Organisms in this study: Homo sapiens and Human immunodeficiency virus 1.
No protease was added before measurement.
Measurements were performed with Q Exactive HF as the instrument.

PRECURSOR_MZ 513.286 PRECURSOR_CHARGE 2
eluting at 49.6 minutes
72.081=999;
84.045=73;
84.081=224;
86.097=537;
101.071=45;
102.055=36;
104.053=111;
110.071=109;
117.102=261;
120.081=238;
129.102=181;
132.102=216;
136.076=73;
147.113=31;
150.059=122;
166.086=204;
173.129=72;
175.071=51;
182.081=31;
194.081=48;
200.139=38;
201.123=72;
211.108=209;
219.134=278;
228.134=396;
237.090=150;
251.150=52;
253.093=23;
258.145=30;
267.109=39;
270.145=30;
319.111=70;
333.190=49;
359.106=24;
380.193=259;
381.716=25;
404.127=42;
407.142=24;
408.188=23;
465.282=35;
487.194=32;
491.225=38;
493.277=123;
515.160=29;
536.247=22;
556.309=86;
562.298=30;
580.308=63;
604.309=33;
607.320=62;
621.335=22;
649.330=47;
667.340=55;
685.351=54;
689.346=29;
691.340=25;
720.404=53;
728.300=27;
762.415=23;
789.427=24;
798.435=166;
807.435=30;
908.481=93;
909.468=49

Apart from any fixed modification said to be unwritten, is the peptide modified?
No, none.

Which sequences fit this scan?
1. VQIEHISSL [99%]

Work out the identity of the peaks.
132.10	y1
219.13	y2
556.31	y5
685.35	y6
798.44	y7
228.13	b2
607.32	b5
720.40	b6
807.44	b7
201.12	y2-H2O
667.34	y6-H2O
908.48	y8-H2O
909.47	y8-NH3
211.11	b2-NH3
789.43	b7-H2O
200.14	a2
175.07	internal SS
251.15	internal HI
267.11	internal EH
380.19	internal IEH
493.28	internal IEHI
72.08	V immonium
84.05	E-H2O immonium
86.10	L/I immonium
101.07	Q immonium
102.06	E immonium
110.07	H immonium

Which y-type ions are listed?
y1, y2, y5, y6 and y7.

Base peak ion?
Ion: V immonium. m/z: 72.081. Corresponds to the immonium ion of valine.

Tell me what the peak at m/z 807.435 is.
It is b7 at m/z 807.435: the first 7 residues (VQIEHIS), charge 1+.

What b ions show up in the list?
b2, b5, b6 and b7.